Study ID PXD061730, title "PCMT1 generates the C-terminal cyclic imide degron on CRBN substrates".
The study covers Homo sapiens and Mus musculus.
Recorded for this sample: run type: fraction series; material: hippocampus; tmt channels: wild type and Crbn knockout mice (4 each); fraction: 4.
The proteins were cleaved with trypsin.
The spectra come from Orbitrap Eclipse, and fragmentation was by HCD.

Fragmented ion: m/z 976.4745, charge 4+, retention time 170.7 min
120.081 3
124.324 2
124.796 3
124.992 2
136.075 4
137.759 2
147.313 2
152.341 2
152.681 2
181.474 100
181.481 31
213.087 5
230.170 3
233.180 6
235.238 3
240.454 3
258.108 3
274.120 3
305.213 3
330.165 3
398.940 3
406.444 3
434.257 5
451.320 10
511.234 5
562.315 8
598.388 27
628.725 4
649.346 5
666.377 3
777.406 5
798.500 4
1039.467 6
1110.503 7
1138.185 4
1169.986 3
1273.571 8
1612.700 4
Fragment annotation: y2 598.39, y1 451.32, b2 562.32, b8 1273.57, b7 1110.50, b6 1039.47, b4 777.41, b3 649.35, b1 434.26, y4 798.50, immonium Y 136.08, int. ESL 330.17, tag ion 305.21, immonium F 120.08
Likeliest peptide: [TMTpro]-EQSQM[Oxidation]DAYTSDEQESLEVAIQC[Carbamidomethyl]LETVFK[TMTpro]
Chance of being right: 90%
Runners-up: nothing close
PTMs: a TMTpro tag on the N-terminus, oxidation on M5, carbamidomethylation on C22 and a TMTpro tag on K28
Theoretical neutral mass: 3901.8735 Da
Precursor error: -1.2 ppm
Bond coverage: 10 of 27
Source protein: Small glutamine-rich tetratricopeptide repeat-containing protein beta (Sgtb, Q8VD33)
Location: 17-44
Species: Mus musculus
Precursor neutral mass: 3901.869 Da
Residues whose order the peaks leave open: M5-D6, T9-E24, T25-V26